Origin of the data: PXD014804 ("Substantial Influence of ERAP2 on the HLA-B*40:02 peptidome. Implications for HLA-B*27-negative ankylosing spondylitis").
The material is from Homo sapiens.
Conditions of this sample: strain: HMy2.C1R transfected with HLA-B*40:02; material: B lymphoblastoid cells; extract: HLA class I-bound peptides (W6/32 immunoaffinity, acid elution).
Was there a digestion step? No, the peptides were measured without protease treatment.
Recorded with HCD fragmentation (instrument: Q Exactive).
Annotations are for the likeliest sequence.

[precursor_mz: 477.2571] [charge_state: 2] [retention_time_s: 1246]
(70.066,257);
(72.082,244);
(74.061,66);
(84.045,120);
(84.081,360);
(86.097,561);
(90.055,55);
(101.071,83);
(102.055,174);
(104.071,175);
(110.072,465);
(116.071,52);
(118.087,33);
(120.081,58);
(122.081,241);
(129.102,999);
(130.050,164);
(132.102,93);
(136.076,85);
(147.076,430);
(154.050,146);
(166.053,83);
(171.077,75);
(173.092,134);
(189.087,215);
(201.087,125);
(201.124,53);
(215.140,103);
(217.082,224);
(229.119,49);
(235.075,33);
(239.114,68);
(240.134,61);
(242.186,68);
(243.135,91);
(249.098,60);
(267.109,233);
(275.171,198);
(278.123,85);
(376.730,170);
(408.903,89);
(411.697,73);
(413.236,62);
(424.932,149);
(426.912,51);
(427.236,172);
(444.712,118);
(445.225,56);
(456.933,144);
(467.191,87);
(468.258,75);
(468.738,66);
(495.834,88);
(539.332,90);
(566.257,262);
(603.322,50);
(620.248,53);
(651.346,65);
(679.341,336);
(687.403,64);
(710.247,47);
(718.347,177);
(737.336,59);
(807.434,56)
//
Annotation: 72.082 = imm(V), 84.045 = imm(E-18), 84.081 = imm(K-17), 86.097 = imm(L/I), 101.071 = imm(Q), 102.055 = imm(E), 110.072 = imm(H), 130.050 = y1-17, 147.076 = y1, 239.114 = a2, 249.098 = b2-18, 267.109 = b2, 275.171 = y2, 413.236 = internal AEVL, 467.191 = b4, 468.738 = p-17^2, 566.257 = b5, 651.346 = a6, 679.341 = b6, 687.403 = y6, 807.434 = b7
Potential peptides:
1) HEAEVLKQ 99%
Chemical formula: C41H68N12O14
Cleavages seen: 5 of 7
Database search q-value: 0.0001
From protein: Stathmin (STMN1, P16949)
Protein positions: 64-71
Neutral mass: 952.500 Da